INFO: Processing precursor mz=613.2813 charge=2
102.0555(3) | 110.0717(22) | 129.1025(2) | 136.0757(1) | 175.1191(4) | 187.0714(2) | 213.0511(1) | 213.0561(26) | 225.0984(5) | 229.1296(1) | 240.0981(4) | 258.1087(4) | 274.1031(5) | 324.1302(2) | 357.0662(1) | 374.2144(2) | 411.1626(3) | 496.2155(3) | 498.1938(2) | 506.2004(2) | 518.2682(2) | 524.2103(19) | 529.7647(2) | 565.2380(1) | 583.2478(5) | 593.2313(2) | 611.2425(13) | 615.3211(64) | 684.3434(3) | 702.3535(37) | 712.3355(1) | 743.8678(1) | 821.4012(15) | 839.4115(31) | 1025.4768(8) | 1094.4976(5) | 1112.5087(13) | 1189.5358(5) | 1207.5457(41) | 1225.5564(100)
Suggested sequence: (+42.01)-ASGEHSPGSGAAR
Estimated confidence: confident
Mods: acetylation on the N-terminus
Error: -0.2 ppm
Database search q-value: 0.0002
Protein: Aminopeptidase B (RNPEP, Q9H4A4)
Location: 2-14
Taxon: Homo sapiens
Observed mass: 1224.548 Da
Residues whose order the peaks leave open: G8-S9, G10-A12
Peak labels:
175.1191 y1 +R
374.2144 y4 +GAA
518.2682 y6 +GS
615.3211 y7 +P
702.3535 y8 +S
839.4115 y9 +H
1025.4768 y11 +GE
1112.5087 y12 +S
258.1087 b3 +(+42.01)-ASG
524.2103 b5 +EH
611.2425 b6 +S
229.1296 y2-NH3
684.3434 y8-H2O
821.4012 y9-H2O
1094.4976 y12-H2O
240.0981 b3-H2O
506.2004 b5-H2O
593.2313 b6-H2O
496.2155 a5
583.2478 a6
1225.5564 parent
187.0714 internal GE
225.0984 internal HS
274.1031 internal SGE
324.1302 internal GEH
411.1626 internal SGEH
102.0555 imm(E)
110.0717 imm(H)

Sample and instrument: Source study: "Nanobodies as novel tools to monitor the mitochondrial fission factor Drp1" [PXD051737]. Biological source: Homo sapiens. Conditions of this sample: strain: HEK293; material: cell lysate pull-down (bound fraction); extract: nanotrap immunoprecipitation. Protease used: trypsin. Instrument for these spectra: Q Exactive HF. Note that fragments of known charge are reported as if singly charged.